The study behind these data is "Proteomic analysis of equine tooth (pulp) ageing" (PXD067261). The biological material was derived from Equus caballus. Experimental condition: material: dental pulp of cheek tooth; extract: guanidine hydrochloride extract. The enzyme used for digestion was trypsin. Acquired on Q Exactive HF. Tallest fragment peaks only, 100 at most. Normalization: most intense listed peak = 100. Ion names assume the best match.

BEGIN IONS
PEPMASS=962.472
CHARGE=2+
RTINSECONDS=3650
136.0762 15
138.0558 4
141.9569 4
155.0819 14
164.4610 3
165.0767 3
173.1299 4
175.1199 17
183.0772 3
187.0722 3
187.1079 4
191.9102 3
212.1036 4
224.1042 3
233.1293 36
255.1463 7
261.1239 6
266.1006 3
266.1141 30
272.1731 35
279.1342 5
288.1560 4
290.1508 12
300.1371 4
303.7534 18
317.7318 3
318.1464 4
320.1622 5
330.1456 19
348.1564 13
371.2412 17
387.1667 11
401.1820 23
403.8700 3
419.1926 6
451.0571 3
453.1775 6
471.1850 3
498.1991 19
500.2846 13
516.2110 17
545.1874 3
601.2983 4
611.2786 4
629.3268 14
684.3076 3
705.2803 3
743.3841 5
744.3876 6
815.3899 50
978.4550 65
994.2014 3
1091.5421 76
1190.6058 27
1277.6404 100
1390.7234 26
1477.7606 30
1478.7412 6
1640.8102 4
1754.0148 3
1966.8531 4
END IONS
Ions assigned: 136.0762 -> immonium Y; 155.0819 -> internal-GP; 175.1199 -> y1; 187.0722 -> b2; 187.1079 -> internal-SV; 233.1293 -> internal-PY-CO; 255.1463 -> y2-NH3; 261.1239 -> internal-PY; 266.1141 -> b3-H2O; 272.1731 -> y2; 288.1560 -> internal-SIS; 318.1464 -> internal-GPY; 330.1456 -> internal-PYS-H2O; 348.1564 -> internal-PYS; 371.2412 -> y3; 500.2846 -> y4; 516.2110 -> b5-H2O; 629.3268 -> y5; 815.3899 -> y7; 978.4550 -> y8; 1091.5421 -> y9; 1190.6058 -> y10; 1277.6404 -> y11; 1390.7234 -> y12; 1477.7606 -> y13; 1640.8102 -> y14
Candidate: EGPYSISVLYGEEEVPR (confident)
Mods: none
Calculated monoisotopic mass: 1922.9262 Da
Intensity explained: 76%
Bond coverage: 14 of 16
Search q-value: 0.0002
Protein: Filamin A (FLNA, F7BH02)
Position in protein: 1516-1532
Species: Equus caballus
Measured neutral mass: 1922.929 Da
Residues the ladder does not order: E1-G2, G11-E12